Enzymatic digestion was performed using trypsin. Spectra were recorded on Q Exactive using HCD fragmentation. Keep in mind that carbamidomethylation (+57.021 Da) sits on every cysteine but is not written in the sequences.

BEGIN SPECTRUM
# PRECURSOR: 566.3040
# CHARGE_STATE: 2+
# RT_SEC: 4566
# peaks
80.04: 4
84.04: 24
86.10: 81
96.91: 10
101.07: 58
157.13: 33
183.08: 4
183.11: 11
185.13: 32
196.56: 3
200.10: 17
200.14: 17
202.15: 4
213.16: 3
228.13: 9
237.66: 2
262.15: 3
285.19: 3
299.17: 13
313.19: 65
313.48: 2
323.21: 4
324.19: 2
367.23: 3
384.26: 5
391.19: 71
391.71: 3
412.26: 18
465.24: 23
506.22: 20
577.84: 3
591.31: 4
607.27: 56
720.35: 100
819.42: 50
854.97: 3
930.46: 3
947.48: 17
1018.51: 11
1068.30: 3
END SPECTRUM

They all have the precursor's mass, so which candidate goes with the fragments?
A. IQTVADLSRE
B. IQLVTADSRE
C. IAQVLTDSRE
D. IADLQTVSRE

Choice C (IAQVLTDSRE). Match counts for b and y ions: 2 for A, 3 for B, 10 for C and 5 for D.

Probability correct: 99%
Assigned peaks: 84.04 -> E-H2O immonium, 86.10 -> L/I immonium, 101.07 -> Q immonium, 157.13 -> a2, 185.13 -> b2, 200.10 -> internal AQ, 200.14 -> internal QV-CO, 213.16 -> internal VL, 228.13 -> internal QV, 285.19 -> a3, 299.17 -> internal AQV, 313.19 -> b3, 384.26 -> a4, 391.19 -> y3, 412.26 -> b4, 465.24 -> y8-H2O++, 506.22 -> y4, 607.27 -> y5, 720.35 -> y6, 819.42 -> y7, 930.46 -> y8-NH3, 947.48 -> y8, 1018.51 -> y9